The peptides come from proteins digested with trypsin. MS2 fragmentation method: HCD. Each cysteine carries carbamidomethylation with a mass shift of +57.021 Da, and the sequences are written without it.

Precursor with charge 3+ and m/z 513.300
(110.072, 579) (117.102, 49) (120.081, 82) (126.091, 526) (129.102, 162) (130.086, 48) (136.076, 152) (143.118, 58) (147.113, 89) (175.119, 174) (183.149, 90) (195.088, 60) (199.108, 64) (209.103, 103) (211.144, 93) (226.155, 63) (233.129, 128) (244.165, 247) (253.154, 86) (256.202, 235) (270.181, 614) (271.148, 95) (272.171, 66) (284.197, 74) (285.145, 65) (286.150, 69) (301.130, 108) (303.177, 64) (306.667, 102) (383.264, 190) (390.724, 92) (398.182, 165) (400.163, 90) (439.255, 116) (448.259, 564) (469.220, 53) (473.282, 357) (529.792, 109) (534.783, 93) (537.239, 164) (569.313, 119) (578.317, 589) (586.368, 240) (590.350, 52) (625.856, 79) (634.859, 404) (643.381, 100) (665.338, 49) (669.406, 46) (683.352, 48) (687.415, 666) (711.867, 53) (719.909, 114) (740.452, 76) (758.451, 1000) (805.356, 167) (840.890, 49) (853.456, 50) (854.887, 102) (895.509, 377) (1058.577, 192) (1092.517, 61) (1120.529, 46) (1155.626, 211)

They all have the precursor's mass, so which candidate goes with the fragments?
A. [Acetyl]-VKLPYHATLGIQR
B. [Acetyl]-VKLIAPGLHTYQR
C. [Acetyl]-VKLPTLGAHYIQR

A fits best. Matched ions (b and y): 17 for A, 8 for B and 9 for C.

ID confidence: 99%
Peak labels:
175.119 y1
303.177 y2
473.282 y4
586.368 y5
687.415 y6
758.451 y7
895.509 y8
448.259 y8++
1058.577 y9
529.792 y9++
1155.626 y10
578.317 y10++
634.859 y11++
270.181 b2
383.264 b3
643.381 b5
390.724 b6++
286.150 y2-NH3
669.406 y6-H2O
439.255 y8-H2O++
569.313 y10-H2O++
625.856 y11-H2O++
253.154 b2-NH3
183.149 internal LP-CO
209.103 internal HA
211.144 internal LP
284.197 internal LGI
301.130 internal YH
398.182 internal PYH
469.220 internal PYHA
683.352 internal PYHATL
110.072 imm(H)
136.076 imm(Y)